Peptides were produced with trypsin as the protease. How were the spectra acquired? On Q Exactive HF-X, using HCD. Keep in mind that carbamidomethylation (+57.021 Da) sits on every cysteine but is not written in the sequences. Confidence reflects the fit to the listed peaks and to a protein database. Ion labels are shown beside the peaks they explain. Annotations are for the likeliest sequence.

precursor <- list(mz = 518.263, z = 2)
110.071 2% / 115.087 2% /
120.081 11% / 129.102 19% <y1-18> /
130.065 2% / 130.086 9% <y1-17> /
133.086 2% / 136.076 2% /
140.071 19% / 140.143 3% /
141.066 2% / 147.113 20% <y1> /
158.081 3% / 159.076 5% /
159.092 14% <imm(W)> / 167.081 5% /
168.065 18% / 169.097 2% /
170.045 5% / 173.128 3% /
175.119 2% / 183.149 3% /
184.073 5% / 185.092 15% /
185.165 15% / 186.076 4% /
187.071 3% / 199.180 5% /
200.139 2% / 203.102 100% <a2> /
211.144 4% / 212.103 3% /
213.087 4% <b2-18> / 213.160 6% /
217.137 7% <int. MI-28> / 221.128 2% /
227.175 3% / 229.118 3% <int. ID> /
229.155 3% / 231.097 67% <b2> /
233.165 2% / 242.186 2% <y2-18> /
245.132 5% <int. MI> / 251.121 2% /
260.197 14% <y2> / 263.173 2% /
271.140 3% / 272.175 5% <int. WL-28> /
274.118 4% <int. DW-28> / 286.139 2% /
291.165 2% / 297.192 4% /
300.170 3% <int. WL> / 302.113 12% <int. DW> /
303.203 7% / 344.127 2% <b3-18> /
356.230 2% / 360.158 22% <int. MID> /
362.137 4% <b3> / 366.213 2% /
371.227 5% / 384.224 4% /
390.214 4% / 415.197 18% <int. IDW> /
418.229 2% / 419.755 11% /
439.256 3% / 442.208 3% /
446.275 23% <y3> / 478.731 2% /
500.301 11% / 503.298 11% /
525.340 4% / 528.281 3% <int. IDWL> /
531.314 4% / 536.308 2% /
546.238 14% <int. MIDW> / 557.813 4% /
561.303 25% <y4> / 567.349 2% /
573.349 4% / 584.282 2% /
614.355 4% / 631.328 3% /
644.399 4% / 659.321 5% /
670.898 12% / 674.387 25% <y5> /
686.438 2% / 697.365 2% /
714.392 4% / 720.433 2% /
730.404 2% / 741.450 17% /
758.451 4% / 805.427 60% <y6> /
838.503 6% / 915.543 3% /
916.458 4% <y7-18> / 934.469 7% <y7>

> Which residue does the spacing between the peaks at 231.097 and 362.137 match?
Taking the difference yields 131.040, in agreement with methionine (M), residue mass 131.040.

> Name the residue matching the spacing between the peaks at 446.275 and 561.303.
The spacing of 115.028 matches aspartate (D), whose residue mass is 115.027.

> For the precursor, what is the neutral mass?
Mass (neutral) 1034.511 Da, computed as (m/z − 1.00728) × 2.

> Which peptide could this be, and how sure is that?
1. TEMIDWLK - 0.99

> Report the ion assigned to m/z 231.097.
m/z 231.097 is b2: the first 2 residues (TE), charge 1+.

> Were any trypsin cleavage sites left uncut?
Count: 0.

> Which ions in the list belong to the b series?
b2 and b3.

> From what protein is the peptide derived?
histidine--tRNA ligase (A0A0F7SLN7), residues 611 to 618.